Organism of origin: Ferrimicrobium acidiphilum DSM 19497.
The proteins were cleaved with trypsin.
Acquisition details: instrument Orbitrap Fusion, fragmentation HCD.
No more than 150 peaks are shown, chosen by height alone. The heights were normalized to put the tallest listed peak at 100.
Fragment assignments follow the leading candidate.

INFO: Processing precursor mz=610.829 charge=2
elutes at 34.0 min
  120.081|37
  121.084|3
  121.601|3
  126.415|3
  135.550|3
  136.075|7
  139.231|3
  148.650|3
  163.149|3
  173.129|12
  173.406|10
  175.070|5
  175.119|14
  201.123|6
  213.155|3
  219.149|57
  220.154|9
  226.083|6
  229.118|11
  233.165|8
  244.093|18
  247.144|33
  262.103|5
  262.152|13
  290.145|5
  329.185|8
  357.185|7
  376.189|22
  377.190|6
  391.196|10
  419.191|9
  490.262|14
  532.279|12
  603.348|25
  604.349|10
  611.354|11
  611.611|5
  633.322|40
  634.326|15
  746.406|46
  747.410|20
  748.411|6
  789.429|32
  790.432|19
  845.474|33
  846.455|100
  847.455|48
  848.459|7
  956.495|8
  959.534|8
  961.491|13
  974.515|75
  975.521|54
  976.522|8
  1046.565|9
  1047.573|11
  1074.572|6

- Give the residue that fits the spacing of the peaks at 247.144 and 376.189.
  A residue mass of 129.043, that of glutamate (E), matches the observed gap of 129.045.

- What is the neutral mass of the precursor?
  With 1.00728 as the proton mass, (m/z − 1.00728) × 2 = 1219.643 Da.

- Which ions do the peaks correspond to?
  120.081  F immonium
121.084  F immonium isotope
175.119  y1
201.123  internal VE-CO
219.149  a2
220.154  a2 isotope
229.118  internal VE
247.144  b2
290.145  y2
376.189  b3
377.190  b3 isotope
419.191  y3
532.279  y4
633.322  y5
634.326  y5 isotope
746.406  y6
747.410  y6 isotope
748.411  y6 2nd isotope
845.474  y7
956.495  y8-H2O
974.515  y8
975.521  y8 isotope
976.522  y8 2nd isotope

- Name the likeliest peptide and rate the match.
  FVEVLTLEDR, almost certain, 99%
Probable second peptide in the scan: SSSIGWLVESR [z=2] - b2 175.070, b3 262.103, y2 262.152, y3 391.196, y4 490.262, y5 603.348, y6 789.429, y7 846.455, y8 959.534, y9 1046.565